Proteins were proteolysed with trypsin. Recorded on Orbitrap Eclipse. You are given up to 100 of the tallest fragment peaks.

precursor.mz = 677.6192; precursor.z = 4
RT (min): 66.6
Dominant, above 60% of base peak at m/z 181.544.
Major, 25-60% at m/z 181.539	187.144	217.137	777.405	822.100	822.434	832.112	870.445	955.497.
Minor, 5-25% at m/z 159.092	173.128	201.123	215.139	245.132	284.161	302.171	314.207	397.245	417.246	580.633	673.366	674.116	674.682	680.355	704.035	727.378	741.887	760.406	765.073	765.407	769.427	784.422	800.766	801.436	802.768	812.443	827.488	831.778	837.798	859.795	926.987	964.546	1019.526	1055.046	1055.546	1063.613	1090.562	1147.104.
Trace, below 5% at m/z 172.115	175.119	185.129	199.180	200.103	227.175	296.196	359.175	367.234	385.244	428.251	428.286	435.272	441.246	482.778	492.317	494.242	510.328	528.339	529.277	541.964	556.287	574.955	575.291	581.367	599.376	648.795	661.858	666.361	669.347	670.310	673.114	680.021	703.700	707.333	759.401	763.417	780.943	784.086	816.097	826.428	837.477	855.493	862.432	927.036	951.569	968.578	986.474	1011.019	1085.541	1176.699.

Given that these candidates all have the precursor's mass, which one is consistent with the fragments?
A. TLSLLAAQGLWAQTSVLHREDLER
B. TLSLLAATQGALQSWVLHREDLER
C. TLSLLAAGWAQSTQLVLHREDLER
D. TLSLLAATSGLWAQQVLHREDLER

A, peptide TLSLLAAQGLWAQTSVLHREDLER.

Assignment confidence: 0.99
Peak annotations:
imm W 159.09
int LS-CO 173.13
y1 175.12
int LA 185.13
a2 187.14
int LL-CO 199.18
int AQ 200.10
int LS 201.12
b2 215.14
int LL 227.18
b3-H2O 284.16
int LSL-H2O 296.20
b3 302.17
int LSL 314.21
int SLLA 385.24
b4-H2O 397.25
y3 417.25
b5-H2O 510.33
b5 528.34
y14+++ 580.63
b6-H2O 581.37
b6 599.38
y11-NH3++ 669.35
p-H2O++++ 673.11
p-NH3++++ 673.37
y17+++ 680.02
y17+++ isotope 680.36
y18+++ 703.70
y18+++ isotope 704.04
y19+++ 727.38
y12++ 741.89
y20+++ 765.07
y20+++ isotope 765.41
y13++ 777.41
y21+++ 802.77
y22+++ 831.78
y22+++ isotope 832.11
b9-H2O 837.48
b9 855.49
y14++ 870.45
y15++ 926.99
y16++ 955.50
b10 968.58
y17-NH3++ 1011.02
y17++ 1019.53
y18++ 1055.05
y18++ isotope 1055.55
y19++ 1090.56
y20++ 1147.10